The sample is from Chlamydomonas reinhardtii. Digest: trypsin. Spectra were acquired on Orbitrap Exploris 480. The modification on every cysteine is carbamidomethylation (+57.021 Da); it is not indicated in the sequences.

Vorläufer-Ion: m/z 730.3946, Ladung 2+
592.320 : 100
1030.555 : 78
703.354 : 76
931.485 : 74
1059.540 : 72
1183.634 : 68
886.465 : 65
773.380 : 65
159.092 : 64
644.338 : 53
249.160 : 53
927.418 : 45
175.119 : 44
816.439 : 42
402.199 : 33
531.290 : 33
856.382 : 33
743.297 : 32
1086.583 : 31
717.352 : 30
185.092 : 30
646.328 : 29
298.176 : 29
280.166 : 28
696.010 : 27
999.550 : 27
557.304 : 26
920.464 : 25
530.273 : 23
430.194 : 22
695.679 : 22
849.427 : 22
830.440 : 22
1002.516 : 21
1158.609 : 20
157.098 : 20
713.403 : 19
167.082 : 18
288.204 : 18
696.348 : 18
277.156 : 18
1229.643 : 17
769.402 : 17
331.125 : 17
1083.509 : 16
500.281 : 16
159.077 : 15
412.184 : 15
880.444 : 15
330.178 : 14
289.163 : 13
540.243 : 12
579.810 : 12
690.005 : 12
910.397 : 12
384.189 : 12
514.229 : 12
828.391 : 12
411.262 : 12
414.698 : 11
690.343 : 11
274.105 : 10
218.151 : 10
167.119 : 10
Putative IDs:
1. YLPSLLESGPNAAK | 0.99
Mods: none; Explained intensity: 32%; Bonds covered: 9 of 13; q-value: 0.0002; Order not fixed by the main ion series: Y1-L2, P10-A12, A13-K14
Annotated peaks:
218.151 → y2 +AK
500.281 → y5 +PNA
557.304 → y6 +G
644.338 → y7 +S
773.380 → y8 +E
886.465 → y9 +L
999.550 → y10 +L
1086.583 → y11 +S
1183.634 → y12 +P
592.320 → y12²⁺
277.156 → b2 +YL
249.160 → a2
274.105 → internal ESG
280.166 → internal LPS-H2O
298.176 → internal LPS
411.262 → internal LPSL